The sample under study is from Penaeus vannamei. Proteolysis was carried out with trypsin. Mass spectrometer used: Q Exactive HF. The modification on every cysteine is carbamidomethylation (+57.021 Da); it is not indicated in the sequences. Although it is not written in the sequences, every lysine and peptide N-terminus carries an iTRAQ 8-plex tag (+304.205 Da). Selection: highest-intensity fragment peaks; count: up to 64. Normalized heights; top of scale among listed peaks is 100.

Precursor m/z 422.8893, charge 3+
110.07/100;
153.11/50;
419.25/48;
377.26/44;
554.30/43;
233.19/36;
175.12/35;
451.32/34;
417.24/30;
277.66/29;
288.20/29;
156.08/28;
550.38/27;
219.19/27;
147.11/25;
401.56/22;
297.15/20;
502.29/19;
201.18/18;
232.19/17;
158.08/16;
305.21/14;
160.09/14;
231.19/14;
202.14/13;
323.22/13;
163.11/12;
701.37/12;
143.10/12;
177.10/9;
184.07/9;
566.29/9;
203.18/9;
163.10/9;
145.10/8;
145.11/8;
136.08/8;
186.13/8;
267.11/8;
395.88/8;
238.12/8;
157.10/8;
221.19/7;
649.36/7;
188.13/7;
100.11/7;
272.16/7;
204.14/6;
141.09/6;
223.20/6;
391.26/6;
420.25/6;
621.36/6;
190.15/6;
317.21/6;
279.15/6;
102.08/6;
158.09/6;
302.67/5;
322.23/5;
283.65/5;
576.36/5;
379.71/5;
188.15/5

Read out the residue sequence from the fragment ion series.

The precursor is at m/z 422.8893, its charge is 3+, and its neutral mass is 1265.646 Da.

y ladder from the C-terminus, baseline water + proton = 19.018:
y1 175.12: +156.10 = R
y2 288.20: +113.08 = L/I
y3 417.24: +129.04 = E
y4 554.30: +137.06 = H
y5 701.37: +147.07 = F
End of the y ladder to MH+: 565.28 = a mass that would fit C(+57.02) + T, or M(+15.99) + N, after taking off the terminal +304.21

b ladder (N-terminus first), start = proton (1.007):
b1 419.25: +418.24 = N with the terminal +304.21
b2 566.29: +147.04 = M(+15.99)

Match: NM(+15.99)FHELR, calculated mass 1265.649 Da. The ladders do not distinguish L from I.

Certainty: 0.99
Fragment assignments: {"175.12": "y(1)", "288.20": "y(2)", "417.24": "y(3)", "554.30": "y(4)", "277.66": "y(4)++", "701.37": "y(5)", "419.25": "b(1)", "566.29": "b(2)", "158.09": "y(1)-NH3", "502.29": "b(2)-CH4SO", "649.36": "b(3)-CH4SO", "391.26": "a(1)", "401.56": "p-CH4SO+++", "110.07": "Imm-H"}